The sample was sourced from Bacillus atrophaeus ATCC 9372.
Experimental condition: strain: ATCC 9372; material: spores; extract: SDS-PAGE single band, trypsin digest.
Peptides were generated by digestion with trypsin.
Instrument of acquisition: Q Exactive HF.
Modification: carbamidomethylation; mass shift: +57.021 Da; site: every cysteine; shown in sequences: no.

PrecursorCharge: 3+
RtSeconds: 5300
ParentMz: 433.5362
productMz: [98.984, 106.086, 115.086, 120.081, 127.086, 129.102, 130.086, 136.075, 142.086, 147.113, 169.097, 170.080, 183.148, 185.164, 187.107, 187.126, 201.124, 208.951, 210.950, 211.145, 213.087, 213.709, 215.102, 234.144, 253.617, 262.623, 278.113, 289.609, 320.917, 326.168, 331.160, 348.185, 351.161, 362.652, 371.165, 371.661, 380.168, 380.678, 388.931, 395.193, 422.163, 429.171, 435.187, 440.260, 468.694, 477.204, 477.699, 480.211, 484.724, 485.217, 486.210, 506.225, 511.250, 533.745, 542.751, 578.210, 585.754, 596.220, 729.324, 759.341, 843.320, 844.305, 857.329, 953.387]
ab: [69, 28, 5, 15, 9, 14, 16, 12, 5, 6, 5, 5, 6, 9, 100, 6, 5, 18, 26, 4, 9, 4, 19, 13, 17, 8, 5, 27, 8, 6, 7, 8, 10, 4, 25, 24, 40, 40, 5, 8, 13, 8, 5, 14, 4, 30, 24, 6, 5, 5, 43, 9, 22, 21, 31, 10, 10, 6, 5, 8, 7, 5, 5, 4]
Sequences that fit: {"DVLPDPIYNSK, carrying a calcium ion in place of two protons (+37.947 Da) at an undetermined site": 0.90}
Source protein: Small ribosomal subunit protein uS7 (rpsG, A0ABN3ZGN3) | Protein positions: 11-21 | Species: Bacillus atrophaeus
Peak identities:
a(2)	187.107
y(8)²⁺	486.210
y(9)²⁺	542.751
y(8)-H2O²⁺	477.204
y(8)-NH3²⁺	477.699
y(4)	511.250
y(9)-H2O²⁺	533.745
b(2)	215.102
y(1)-NH3	130.086
y(1)-H2O	129.102
y(2)	234.144
Y immonium	136.075
b(5)	578.210
y(3)	348.185
y(7)-NH3²⁺	429.171
y(10)³⁺	395.193
y(3)-NH3	331.160
y(1)	147.113
y(7)-NH3	857.329